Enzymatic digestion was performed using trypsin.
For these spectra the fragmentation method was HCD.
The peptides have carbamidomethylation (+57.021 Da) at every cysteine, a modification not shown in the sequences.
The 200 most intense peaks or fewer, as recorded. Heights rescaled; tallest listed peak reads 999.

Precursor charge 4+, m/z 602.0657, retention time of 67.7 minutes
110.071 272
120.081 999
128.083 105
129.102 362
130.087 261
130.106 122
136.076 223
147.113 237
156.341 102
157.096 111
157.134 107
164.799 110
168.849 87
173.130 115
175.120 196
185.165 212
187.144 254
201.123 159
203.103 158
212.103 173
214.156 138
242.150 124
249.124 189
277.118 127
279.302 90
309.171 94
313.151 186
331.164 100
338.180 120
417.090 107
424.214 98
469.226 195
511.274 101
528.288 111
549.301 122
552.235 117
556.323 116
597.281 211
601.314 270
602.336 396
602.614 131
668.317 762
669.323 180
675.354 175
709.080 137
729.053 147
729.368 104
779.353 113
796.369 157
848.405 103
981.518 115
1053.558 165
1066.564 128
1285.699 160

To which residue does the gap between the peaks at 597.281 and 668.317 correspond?
Observed 71.036, residue mass 71.037, matched to alanine (A).

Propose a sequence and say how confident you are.
TTQIGCLLRLEPNLQAQMYR
Posterior probability: 99%

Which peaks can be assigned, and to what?
imm(Y) 136.076
y1 175.120
b2 203.103
b3-H2O 313.151
b3 331.164
y2 338.180
y3 469.226
y4 597.281
y5 668.317
y5 isotope 669.323
y6-NH3 779.353
y6 796.369
y16^2+ 981.518
b11 1285.699

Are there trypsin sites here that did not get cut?
Number missed: 1, directly after R9.